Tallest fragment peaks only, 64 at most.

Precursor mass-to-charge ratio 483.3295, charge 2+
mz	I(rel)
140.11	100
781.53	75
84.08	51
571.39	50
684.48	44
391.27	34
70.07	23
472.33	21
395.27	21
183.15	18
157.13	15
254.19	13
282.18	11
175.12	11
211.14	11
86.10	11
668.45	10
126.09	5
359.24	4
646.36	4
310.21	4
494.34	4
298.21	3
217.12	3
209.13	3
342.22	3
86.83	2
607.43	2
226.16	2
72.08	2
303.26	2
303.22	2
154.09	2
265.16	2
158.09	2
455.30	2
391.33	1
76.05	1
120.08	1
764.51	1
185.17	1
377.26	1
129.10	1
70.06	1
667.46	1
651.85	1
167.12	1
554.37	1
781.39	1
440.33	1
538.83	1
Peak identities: 175.12 is y1 | 359.24 is y2 | 472.33 is y3 | 571.39 is y4 | 684.48 is y5 | 781.53 is y6 | 391.27 is y6++ | 282.18 is b2 | 395.27 is b3 | 494.34 is b4 | 158.09 is y1-NH3 | 342.22 is y2-NH3 | 554.37 is y4-NH3 | 667.46 is y5-NH3 | 764.51 is y6-NH3 | 265.16 is b2-NH3 | 377.26 is b3-H2O | 157.13 is a1 | 254.19 is a2 | 183.15 is internal PI-CO | 211.14 is internal PI | 298.21 is internal LK[Propionyl] | 310.21 is internal PIV | 70.07 is Imm-P | 72.08 is Imm-V | 86.10 is Imm-L/I
Match: K[Propionyl]PIVLK[Propionyl]R
Confidence: low, 50%
Other candidates: [Propionyl]-KPIVLK[Propionyl]R [low, 40%]
Positional isomers that this scan does not fully resolve.
Protein: Sororin (CDCA5, Q96FF9) | Location: 56-62 | Organism: Homo sapiens | Precursor neutral mass: 964.644 Da

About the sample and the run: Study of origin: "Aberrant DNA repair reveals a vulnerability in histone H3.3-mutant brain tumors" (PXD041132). Sampled organism(s): Homo sapiens. The protein sample was treated with trypsin for digestion. Mass spectrometer Q Exactive HF, fragmentation HCD.